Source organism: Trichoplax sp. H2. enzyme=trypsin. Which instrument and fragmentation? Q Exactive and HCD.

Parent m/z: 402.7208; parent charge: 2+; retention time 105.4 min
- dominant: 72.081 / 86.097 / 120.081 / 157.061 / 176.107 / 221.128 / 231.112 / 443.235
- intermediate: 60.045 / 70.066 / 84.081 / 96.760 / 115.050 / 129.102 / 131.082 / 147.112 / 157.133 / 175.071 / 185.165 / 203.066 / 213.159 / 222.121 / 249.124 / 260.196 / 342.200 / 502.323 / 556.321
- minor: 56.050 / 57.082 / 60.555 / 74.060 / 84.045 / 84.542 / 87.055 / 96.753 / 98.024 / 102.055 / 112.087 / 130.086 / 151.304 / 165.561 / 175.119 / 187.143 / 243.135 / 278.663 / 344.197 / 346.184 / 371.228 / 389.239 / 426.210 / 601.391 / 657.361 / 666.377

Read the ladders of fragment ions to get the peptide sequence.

Precursor at m/z 402.7208 and 2+, hence neutral mass 803.427 Da.

We read the y series from the C-terminus, starting from water plus a proton (19.018):
y1 175.119: +156.101 = R
y3 346.184: +171.065 = tentatively G + N, order unknown
y4 443.235: +97.051 = P
y5 556.321: +113.086 = L/I
y6 657.361: +101.040 = T
Interval from the last y ion to the full peptide (MH+): 147.07 = F

Result: FTLP{171.065}R, incomplete where a mass is shown. Leu and Ile weigh the same, so both are written L.

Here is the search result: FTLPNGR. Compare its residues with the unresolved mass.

NG weighs 171.064, for the gap of 171.065.
The whole peptide comes to 803.429 Da, against 803.427 measured.

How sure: very high, 99%
Fragment matches:
175.119 y1
346.184 y3
443.235 y4
222.121 y4(2+)
556.321 y5
278.663 y5(2+)
657.361 y6
249.124 b2
426.210 y4-NH3
231.112 b2-H2O
344.197 b3-H2O
221.128 a2
70.066 Imm-P
74.060 Imm-T
86.097 Imm-L/I
87.055 Imm-N
112.087 Imm-R-NH3
120.081 Imm-F